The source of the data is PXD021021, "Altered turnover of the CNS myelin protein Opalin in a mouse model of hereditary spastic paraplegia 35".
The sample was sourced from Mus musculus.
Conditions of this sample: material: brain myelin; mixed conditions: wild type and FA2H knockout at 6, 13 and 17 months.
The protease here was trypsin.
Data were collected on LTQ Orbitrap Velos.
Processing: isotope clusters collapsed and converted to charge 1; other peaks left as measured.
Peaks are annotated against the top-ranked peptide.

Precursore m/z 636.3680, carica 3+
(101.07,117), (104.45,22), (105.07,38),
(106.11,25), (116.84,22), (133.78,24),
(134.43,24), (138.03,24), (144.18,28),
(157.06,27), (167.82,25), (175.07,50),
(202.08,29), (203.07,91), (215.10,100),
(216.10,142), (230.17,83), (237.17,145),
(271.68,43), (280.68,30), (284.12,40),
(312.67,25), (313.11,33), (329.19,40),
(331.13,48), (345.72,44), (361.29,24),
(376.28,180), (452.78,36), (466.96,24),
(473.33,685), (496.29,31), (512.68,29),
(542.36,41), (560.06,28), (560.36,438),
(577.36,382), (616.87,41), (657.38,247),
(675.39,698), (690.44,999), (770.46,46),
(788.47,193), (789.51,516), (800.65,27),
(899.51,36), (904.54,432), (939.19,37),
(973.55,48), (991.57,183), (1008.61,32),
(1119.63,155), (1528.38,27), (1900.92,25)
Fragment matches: 376.28 [y1 +K(tmt)], 473.33 [y2 +P], 237.17 [y2^2], 560.36 [y3 +S], 280.68 [y3^2], 675.39 [y4 +D], 788.47 [y5 +L], 577.36 [b3 +(tmt)-FSL], 690.44 [b4 +L], 789.51 [b5 +V], 904.54 [b6 +D], 991.57 [b7 +S], 1119.63 [b8 +Q], 542.36 [y3-18], 271.68 [y3-18^2], 657.38 [y4-18], 329.19 [y4-18^2], 770.46 [y5-18], 899.51 [y6-17], 973.55 [b7-18], 175.07 [int DS-28], 203.07 [int DS], 215.10 [int VD], 216.10 [int SQ], 313.11 [int DSQ-18], 331.13 [int DSQ], 101.07 [immonium Q], 230.17 [cleaved tag]
Hits:
  (tmt)-FSLLVDSQLDSPK(tmt)	99%
Mods: a TMT 6/10/11-plex tag on the N-terminus and a TMT 6/10/11-plex tag on K13
Precursor error: +0.2 ppm
Share of listed intensity explained: 89%
Backbone bonds with an ion: 10 of 12
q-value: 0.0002
From protein: Contactin-associated protein 1 (Cntnap1, O54991)
Position in protein: 1170-1182
Organism: Mus musculus
Order not fixed by the main ion series: F1-L3